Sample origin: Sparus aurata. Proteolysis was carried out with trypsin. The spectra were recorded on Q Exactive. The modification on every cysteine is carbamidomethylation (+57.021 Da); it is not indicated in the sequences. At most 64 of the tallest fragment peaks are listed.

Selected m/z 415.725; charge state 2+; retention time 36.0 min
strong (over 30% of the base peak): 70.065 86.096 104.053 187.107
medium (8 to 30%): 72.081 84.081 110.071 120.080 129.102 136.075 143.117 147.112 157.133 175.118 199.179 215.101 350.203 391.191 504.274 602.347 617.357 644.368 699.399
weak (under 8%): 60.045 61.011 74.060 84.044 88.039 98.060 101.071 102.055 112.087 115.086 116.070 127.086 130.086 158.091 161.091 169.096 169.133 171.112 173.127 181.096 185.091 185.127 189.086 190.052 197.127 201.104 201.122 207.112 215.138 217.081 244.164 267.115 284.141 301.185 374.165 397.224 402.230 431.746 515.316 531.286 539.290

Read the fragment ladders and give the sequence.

The precursor m/z of 415.725 at charge 2+ translates to a neutral mass of 829.435 Da.

y series, read from the C-terminus, starting from water plus a proton (19.018):
y1 147.112: +128.094 = K
y2 244.164: +97.052 = P
y3 301.185: +57.021 = G
y4 402.230: +101.045 = T
y5 515.316: +113.086 = L/I
y6 602.347: +87.031 = S
y7 699.399: +97.052 = P
Last y ion to whole peptide (MH+): 131.04 = M

The peptide that matches is MPSITGPK, with a calculated mass of 829.437 Da. The masses do not tell L from I, so that choice is not read from the ladders.

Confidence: 99%
Marked peaks: 60.045 -> Imm-S; 70.065 -> Imm-P; 74.060 -> Imm-T; 84.081 -> Imm-K-NH3; 86.096 -> Imm-L/I; 104.053 -> Imm-M; 129.102 -> y1-H2O; 130.086 -> y1-NH3; 147.112 -> y1; 173.127 -> int. SI-CO; 185.091 -> int. PS; 197.127 -> int. IT-H2O; 201.104 -> a2; 201.122 -> int. SI; 215.138 -> int. IT; 244.164 -> y2; 301.185 -> y3; 350.203 -> y7²⁺; 402.230 -> y4; 515.316 -> y5; 602.347 -> y6; 699.399 -> y7